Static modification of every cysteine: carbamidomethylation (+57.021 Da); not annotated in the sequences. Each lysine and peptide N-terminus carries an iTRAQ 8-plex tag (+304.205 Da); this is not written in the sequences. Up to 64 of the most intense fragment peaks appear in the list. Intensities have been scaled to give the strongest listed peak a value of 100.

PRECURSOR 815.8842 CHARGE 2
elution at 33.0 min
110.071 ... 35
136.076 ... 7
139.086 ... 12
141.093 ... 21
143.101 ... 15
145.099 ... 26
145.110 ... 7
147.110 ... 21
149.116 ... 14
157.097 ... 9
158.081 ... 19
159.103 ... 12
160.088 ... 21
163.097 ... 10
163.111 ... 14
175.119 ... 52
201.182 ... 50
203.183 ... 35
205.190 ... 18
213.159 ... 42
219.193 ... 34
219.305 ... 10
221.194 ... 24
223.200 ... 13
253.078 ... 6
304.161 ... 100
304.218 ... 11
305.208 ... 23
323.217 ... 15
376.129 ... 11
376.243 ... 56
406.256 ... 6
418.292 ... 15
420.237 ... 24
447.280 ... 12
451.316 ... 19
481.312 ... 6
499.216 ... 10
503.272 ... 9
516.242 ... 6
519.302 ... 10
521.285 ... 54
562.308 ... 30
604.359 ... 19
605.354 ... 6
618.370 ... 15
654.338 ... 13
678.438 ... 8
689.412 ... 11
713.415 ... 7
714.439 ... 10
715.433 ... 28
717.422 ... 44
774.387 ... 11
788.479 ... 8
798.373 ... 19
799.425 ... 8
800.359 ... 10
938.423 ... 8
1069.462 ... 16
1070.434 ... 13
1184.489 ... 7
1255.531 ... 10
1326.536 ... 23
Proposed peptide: AADMSTFSPDER
Probability: 99%
Alternatives: n/a
Chemical formula: C61[13C]7H107N18[15N]O25S
Mass error: -4.5 ppm
Share of listed intensity explained: 25%
Cleavages seen: 7 of 11
Protein: Putative serine proteinase inhibitor (C7M84_022165, A0A3R7QNE7)
Organism: Penaeus vannamei
Peptide ends: one end was not made by the enzyme
Peak assignments: 175.119 y1 | 304.161 y2 | 376.243 b1 | 447.280 b2 | 499.216 y4-17 | 516.242 y4 | 562.308 b3 | 938.423 y8 | 1069.462 y9 | 1184.489 y10 | 1255.531 y11

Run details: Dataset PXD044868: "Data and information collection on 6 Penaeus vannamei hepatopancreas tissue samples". Sample origin: Penaeus vannamei. Sample details: material: hepatopancreas; treatment: white spot syndrome virus infection; time: 12 h post infection. Digestion: trypsin. Measured on Q Exactive HF.